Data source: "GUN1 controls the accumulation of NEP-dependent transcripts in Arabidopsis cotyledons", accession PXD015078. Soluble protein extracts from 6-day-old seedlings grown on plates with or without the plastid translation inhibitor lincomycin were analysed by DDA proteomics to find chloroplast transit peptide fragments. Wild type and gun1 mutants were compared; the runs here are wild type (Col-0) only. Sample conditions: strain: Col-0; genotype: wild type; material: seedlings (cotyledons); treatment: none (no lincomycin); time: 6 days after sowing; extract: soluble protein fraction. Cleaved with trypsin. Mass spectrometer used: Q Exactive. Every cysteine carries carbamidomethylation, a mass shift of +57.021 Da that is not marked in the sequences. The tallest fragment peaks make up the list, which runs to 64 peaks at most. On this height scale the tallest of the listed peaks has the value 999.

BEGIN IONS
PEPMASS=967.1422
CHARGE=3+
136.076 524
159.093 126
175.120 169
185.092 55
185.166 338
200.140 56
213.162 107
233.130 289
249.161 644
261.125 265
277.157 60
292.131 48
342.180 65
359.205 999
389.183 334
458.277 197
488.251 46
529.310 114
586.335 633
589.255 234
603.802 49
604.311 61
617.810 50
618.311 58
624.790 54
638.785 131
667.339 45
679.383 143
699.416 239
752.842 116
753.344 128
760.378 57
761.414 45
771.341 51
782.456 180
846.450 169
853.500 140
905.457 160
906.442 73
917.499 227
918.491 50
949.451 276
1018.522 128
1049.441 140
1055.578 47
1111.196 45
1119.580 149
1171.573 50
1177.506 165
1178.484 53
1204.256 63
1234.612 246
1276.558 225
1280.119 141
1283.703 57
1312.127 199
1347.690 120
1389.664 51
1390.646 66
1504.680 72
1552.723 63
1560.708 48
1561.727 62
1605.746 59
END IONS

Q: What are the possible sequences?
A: YIPSNTFSHYDQVLDTTAM[+15.9949]LGAVPSR (secure)

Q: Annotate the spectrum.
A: 175.120 [y1], 359.205 [y3], 458.277 [y4], 529.310 [y5], 586.335 [y6], 699.416 [y7], 846.450 [y8], 917.499 [y9], 1018.522 [y10], 1119.580 [y11], 1234.612 [y12], 617.810 [y12++], 1347.690 [y13], 1312.127 [y24++], 277.157 [b2], 1552.723 [b13], 342.180 [y3-NH3], 782.456 [y8-CH4SO], 1283.703 [y13-CH4SO], 249.161 [a2], 185.092 [internal-PS], 185.166 [internal-VL-CO], 213.162 [internal-VL], 233.130 [internal-M[+15.9949]L-CO], 261.125 [internal-M[+15.9949]L], 389.183 [internal-AM[+15.9949]LG], 136.076 [Y immonium], 618.311 [y12++ 13C]

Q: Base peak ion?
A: It is y3 at m/z 359.205: the last 3 residues (PSR), charge 1+.